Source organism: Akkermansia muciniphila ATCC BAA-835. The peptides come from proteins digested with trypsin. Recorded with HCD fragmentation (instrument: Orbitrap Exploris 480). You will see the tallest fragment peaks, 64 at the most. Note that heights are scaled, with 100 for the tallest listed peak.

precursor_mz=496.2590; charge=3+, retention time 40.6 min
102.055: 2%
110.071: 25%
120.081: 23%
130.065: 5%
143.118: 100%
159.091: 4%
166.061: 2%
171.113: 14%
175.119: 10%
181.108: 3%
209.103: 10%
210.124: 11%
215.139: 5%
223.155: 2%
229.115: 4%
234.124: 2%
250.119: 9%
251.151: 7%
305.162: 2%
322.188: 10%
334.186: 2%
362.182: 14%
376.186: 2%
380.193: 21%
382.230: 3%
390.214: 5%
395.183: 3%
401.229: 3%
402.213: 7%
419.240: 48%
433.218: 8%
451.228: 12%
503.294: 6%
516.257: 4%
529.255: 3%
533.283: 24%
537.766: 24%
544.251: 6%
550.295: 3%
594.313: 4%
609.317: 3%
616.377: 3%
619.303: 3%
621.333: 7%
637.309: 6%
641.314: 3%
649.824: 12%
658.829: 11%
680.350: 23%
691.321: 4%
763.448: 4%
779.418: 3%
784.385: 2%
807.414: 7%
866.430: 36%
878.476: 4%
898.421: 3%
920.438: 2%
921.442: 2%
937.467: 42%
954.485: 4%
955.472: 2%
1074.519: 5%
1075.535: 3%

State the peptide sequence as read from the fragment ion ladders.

Precursor m/z 496.2590, charge 3+, neutral mass 1485.755 Da.

Here is the y series, read from the C-terminus and starting from water plus a proton (19.018):
y1 175.119: +156.101 = R
y2 322.188: +147.069 = F
y3 419.240: +97.052 = P
y4 533.283: +114.043 = N
y5 680.350: +147.067 = F
y6 866.430: +186.080 = W
y7 937.467: +71.037 = A
y8 1074.519: +137.052 = H
From the end of the y ladder to the whole peptide (MH+): 412.24 = a gap that this step does not resolve

b ions in order from the N-terminus, measured from a proton (1.007):
b2 171.113: +170.106 = possibly A + V, or G + L/I
b? 550.295: +379.182 = a gap that this step does not resolve
b? 621.333: +71.038 = A
b? 807.414: +186.081 = W
b? 954.485: +147.071 = F

From b 171.113, y 1074.519 and the neutral mass: 242.14 = possibly E + L/I, or K + N

Result: [170.106 Da][242.14 Da]HAWFNPFR, incomplete where a mass is shown.

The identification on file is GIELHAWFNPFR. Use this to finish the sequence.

- GI: calculated 170.106, observed 170.106
- EL: calculated 242.127, observed 242.14
Total: 1485.752 Da calculated, 1485.755 Da from the precursor.

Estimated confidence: 0.99
Identified fragments: a(2) (143.12) | y(3) (419.24) | y(7) (937.47) | y(6) (866.43) | imm(H) (110.07) | y(4) (533.28) | y(8)(2+) (537.77) | y(5) (680.35) | imm(F) (120.08) | internal ELH (380.19) | b(2) (171.11) | internal ELH-18 (362.18) | y(10)-18(2+) (649.82) | internal ELHA (451.23) | y(10)(2+) (658.83) | y(3)(2+) (210.12) | y(1) (175.12) | internal HA (209.10) | y(2) (322.19) | b(7) (807.41) | b(6) (621.33) | y(3)-17 (402.21) | internal LH (251.15) | y(8) (1074.52) | y(4)-17 (516.26) | imm(W) (159.09) | y(9)(2+) (594.31) | b(8) (954.49) | y(8)-17(2+) (529.26) | y(3)-18 (401.23) | a(7) (779.42) | internal HAW (395.18) | internal HA-28 (181.11) | b(5) (550.30) | imm(E) (102.06) | internal LH-28 (223.16) | y(7)-17 13C (921.44) | y(2)-17 (305.16) | y(7)-17 (920.44)